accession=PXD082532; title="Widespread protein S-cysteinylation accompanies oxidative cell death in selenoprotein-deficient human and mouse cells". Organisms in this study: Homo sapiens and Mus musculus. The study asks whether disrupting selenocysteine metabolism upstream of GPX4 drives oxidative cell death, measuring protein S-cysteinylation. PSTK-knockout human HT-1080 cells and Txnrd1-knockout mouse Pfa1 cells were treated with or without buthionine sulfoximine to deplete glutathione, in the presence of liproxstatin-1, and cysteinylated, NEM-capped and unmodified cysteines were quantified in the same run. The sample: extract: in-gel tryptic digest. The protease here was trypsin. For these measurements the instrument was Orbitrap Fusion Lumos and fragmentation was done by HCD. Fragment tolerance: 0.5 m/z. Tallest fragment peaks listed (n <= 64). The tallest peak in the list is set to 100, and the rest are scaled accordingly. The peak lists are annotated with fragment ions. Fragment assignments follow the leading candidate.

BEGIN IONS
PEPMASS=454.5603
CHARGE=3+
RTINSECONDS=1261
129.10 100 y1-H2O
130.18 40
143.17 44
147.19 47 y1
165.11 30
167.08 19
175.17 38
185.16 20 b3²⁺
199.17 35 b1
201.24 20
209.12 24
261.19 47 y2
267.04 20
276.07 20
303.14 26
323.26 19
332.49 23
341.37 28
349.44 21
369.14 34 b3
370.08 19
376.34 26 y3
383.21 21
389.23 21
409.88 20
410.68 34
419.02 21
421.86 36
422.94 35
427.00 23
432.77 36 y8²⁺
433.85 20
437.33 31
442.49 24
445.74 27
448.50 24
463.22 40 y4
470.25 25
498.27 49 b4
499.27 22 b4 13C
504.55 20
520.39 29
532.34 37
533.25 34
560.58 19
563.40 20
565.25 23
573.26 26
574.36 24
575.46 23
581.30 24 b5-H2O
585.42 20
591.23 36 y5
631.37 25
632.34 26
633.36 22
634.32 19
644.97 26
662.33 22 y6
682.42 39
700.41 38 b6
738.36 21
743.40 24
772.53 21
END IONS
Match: (ac)-RAVETTAQSDNK
Match confidence: favoured
Also possible: none close